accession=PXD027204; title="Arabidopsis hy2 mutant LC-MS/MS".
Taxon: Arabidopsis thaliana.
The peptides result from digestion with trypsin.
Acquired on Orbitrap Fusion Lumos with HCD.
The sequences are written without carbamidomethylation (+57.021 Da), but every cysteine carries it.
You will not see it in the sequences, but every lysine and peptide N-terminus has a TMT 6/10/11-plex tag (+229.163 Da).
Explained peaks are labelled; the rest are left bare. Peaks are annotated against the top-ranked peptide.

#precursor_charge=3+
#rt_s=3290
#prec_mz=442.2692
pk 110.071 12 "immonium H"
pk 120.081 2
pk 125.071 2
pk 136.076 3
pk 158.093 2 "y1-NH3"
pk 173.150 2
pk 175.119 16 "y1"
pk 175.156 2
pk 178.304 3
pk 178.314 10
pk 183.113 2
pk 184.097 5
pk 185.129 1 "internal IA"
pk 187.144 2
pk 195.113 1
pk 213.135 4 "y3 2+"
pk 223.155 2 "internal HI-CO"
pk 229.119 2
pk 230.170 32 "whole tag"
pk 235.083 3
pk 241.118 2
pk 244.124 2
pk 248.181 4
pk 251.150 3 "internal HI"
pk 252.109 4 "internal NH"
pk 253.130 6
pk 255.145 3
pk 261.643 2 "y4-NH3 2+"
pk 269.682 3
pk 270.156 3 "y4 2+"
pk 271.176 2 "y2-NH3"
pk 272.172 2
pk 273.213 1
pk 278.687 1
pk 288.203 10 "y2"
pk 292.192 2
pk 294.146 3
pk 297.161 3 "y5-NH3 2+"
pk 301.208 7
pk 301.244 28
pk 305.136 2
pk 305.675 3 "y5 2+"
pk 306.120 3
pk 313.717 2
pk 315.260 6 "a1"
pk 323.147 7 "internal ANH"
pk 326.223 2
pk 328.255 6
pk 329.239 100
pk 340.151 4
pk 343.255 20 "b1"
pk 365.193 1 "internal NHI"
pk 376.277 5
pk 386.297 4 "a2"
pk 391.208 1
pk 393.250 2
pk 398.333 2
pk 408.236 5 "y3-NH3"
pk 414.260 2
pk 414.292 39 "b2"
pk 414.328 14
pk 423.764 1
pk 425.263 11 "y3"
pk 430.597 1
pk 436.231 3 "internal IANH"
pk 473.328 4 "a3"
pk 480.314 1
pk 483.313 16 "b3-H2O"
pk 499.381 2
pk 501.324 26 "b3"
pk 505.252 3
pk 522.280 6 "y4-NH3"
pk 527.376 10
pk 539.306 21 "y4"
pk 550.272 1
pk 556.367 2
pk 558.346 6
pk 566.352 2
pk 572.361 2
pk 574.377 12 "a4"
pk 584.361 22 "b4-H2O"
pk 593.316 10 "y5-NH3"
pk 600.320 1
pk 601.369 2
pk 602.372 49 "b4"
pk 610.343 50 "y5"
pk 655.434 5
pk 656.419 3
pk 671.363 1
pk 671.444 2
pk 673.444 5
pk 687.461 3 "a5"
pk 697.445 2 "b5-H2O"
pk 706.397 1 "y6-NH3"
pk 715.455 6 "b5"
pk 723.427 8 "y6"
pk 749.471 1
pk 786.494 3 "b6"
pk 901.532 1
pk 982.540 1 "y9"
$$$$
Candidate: LASTIANHIR [0.99]
Modifications: only the fixed ones
Chemical formula: C55[13C]4H102N17[15N]O16
Explained intensity: 59%
Organism: Arabidopsis thaliana
Measured neutral mass: 1323.786 Da